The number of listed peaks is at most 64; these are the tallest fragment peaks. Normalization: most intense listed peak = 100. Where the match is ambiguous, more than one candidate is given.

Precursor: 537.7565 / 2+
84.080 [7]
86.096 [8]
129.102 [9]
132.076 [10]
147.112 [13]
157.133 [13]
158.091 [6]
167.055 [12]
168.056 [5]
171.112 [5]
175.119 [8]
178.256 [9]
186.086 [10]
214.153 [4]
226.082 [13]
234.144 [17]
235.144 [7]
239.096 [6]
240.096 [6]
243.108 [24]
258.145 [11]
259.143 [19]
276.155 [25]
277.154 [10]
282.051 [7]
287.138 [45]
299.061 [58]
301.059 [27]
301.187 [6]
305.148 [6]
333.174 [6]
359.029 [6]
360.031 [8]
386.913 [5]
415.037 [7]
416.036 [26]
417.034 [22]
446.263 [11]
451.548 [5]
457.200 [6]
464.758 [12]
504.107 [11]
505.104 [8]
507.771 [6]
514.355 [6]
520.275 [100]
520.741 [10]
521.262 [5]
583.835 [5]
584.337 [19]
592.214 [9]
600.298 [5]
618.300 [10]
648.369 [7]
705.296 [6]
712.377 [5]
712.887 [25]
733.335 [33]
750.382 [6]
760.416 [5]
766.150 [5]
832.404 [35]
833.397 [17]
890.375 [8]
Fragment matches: y1 +K at 147.112, y2 +E at 276.155, y3 +G at 333.174, y4 +L at 446.263, y7 +N[Deamidated]GD at 733.335, y8 +V at 832.404, b2 +NQ at 243.108, b4 +VN[Deamidated] at 457.200, y1-H2O at 129.102, y2-H2O at 258.145, y6-H2O at 600.298, b2-NH3 at 226.082, imm(K-NH3) at 84.080, imm(L/I) at 86.096
Likeliest peptide: NQVN[Deamidated]GDLGEK, 99%
Error: -0.4 ppm
Bond coverage: 7 of 9
Residues the ladder does not order: N1-Q2, G5-D6

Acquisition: Sample conditions: organism: Saccharomyces cerevisiae. The protease here was trypsin. For these spectra the fragmentation method was HCD.